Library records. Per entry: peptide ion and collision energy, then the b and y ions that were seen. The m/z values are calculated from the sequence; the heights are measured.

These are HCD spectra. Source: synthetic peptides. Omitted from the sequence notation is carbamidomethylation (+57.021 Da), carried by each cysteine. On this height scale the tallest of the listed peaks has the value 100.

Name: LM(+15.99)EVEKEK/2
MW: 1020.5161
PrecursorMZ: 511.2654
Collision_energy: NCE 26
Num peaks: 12
147.113 14 y1+
261.127 39 b2+
276.155 9 y2+
390.169 8 b3+
404.250 12 y3+
454.723 48 y7++
489.238 9 b4+
533.293 13 y4+
632.361 30 y5+
761.404 100 y6+
875.418 11 b7+
908.439 15 y7+

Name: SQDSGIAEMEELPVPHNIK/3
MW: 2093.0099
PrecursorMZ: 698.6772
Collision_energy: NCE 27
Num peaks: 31
147.113 5 y1+
216.098 42 b2+
260.197 3 y2+
304.679 12 y5++
331.125 14 b3+
374.240 5 y3+
402.740 18 y7++
418.157 5 b4+
459.282 6 y8++
511.299 3 y4+
588.262 5 b6+
608.352 75 y5+
653.845 5 y11++
659.299 4 b7+
707.420 3 y6+
718.366 5 y12++
753.885 13 y13++
788.342 7 b8+
804.473 100 y7+
810.427 4 y14++
838.937 7 y15++
882.453 13 y16++
917.557 12 y8+
919.383 3 b9+
939.967 49 y17++
1046.599 9 y9+
1048.425 4 b10+
1175.642 8 y10+
1177.468 11 b11+
1306.682 8 y11+
1506.762 4 y13+

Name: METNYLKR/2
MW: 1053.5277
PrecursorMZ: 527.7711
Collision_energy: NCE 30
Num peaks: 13
175.119 20 y1+
261.090 39 b2+
303.214 9 y2+
347.206 3 y5++
362.138 7 b3+
397.730 38 y6++
416.298 14 y3+
462.251 15 y7++
579.361 19 y4+
639.244 3 b5+
693.404 29 y5+
794.452 100 y6+
923.495 38 y7+

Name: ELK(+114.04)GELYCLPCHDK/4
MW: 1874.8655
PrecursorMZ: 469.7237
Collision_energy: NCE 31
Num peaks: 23
147.113 5 y1+
243.134 3 b2+
262.140 5 y2+
310.470 1 y7+++
328.645 14 y5++
364.825 4 y8+++
385.187 7 y6++
399.199 13 y3+
465.202 18 y7++
485.272 4 b3+
542.293 7 b4+
545.254 1 y12+++
546.734 27 y8++
559.229 9 y4+
603.276 7 y9++
656.282 100 y5+
671.336 2 b5+
696.308 2 y11++
769.366 24 y6+
784.420 2 b6+
865.387 2 b13++
929.397 16 y7+
1092.460 4 y8+

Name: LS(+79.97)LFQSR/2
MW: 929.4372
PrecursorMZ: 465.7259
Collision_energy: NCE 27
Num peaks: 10
175.119 5 y1+
262.151 19 y2+
269.143 13 y4++
281.090 15 b2+
325.685 4 y5++
390.210 47 y3+
394.174 1 b3+
537.278 100 y4+
650.362 50 y5+
817.360 26 y6+

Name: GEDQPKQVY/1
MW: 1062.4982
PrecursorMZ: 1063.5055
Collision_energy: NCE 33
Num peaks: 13
182.081 7 y1+
187.071 17 b2+
302.098 16 b3+
409.208 12 y3+
430.157 22 b4+
527.210 15 b5+
537.303 10 y4+
634.356 100 y5+
655.305 18 b6+
762.414 5 y6+
783.363 90 b7+
877.441 5 y7+
882.432 59 b8+

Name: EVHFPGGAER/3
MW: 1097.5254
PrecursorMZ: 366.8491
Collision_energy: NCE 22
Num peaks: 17
175.119 11 y1+
188.103 12 y3++
216.614 15 y4++
293.651 16 y6++
304.162 38 y2+
366.177 13 b3+
367.185 6 y7++
375.199 37 y3+
432.220 100 y4+
435.714 5 y8++
485.249 4 y9++
489.242 57 y5+
513.246 13 b4+
586.294 9 y6+
667.320 2 b6+
724.341 2 b7+
733.363 1 y7+

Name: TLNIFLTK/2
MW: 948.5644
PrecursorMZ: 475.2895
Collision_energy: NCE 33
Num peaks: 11
147.113 15 y1+
215.139 35 b2+
248.160 35 y2+
329.182 11 b3+
361.245 28 y3+
442.266 1 b4+
508.313 41 y4+
589.334 7 b5+
621.397 21 y5+
735.440 100 y6+
848.524 10 y7+

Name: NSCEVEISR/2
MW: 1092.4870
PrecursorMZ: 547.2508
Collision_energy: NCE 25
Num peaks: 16
175.119 15 y1+
202.082 28 b2+
262.151 23 y2+
362.113 22 b3+
375.235 19 y3+
446.713 38 y7++
490.229 26 y8++
491.155 16 b4+
504.278 59 y4+
590.224 8 b5+
603.346 62 y5+
719.266 3 b6+
732.389 100 y6+
892.419 64 y7+
919.383 3 b8+
979.451 11 y8+

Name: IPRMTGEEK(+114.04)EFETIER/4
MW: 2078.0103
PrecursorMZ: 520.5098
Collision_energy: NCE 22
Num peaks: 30
175.119 2 y1+
209.126 2 y3++
259.650 4 y4++
300.170 1 b5++
304.162 8 y2+
393.202 2 b7++
397.706 2 y6++
417.246 15 y3+
429.212 2 b10+++
457.724 2 b8++
478.234 4 b11+++
518.293 33 y4+
521.249 75 b12+++
554.931 4 b13+++
578.793 3 b9++
583.296 4 y8++
599.333 1 b5+
623.632 4 y14+++
643.314 11 b10++
647.336 10 y5+
647.817 4 y9++
655.983 100 y15+++
716.848 6 b11++
740.849 2 y11++
781.369 6 b12++
785.397 2 b7+
794.404 6 y6+
831.893 4 b13++
914.440 1 b8+
923.447 3 y7+

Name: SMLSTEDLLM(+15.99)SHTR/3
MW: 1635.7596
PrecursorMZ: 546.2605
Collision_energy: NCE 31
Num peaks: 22
175.119 11 y1+
219.080 91 b2+
276.167 20 y2+
324.150 5 y5++
332.164 11 b3+
380.692 9 y6++
413.226 14 y3+
437.234 12 y7++
494.748 15 y8++
500.258 46 y4+
559.269 30 y9++
609.793 57 y10++
647.293 53 y5+
649.286 3 b6+
653.309 100 y11++
709.851 74 y12++
760.377 59 y6+
873.461 28 y7+
988.488 41 y8+
1117.531 19 y9+
1218.578 7 y10+
1305.610 5 y11+

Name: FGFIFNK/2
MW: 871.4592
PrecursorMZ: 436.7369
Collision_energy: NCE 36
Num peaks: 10
147.113 27 y1+
205.097 54 b2+
261.156 100 y2+
352.166 11 b3+
363.203 2 y6++
408.224 67 y3+
465.250 2 b4+
521.308 19 y4+
668.377 5 y5+
725.398 14 y6+

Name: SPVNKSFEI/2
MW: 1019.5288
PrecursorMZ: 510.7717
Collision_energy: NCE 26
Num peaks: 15
132.102 49 y1+
185.092 38 b2+
261.145 42 y2+
284.160 18 b3+
398.203 6 b4+
418.729 6 y7++
445.224 36 b8++
467.256 100 y8++
526.298 7 b5+
613.330 10 b6+
623.340 12 y5+
737.383 59 y6+
760.399 16 b7+
836.451 57 y7+
889.441 53 b8+

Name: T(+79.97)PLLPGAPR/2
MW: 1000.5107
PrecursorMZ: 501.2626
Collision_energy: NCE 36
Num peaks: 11
175.119 8 y1+
249.145 8 y5++
272.172 4 y2+
279.074 1 b2+
343.209 1 y3+
392.158 4 b3+
400.230 8 y4+
497.283 100 y5+
610.367 61 y6+
723.451 12 y7+
820.504 12 y8+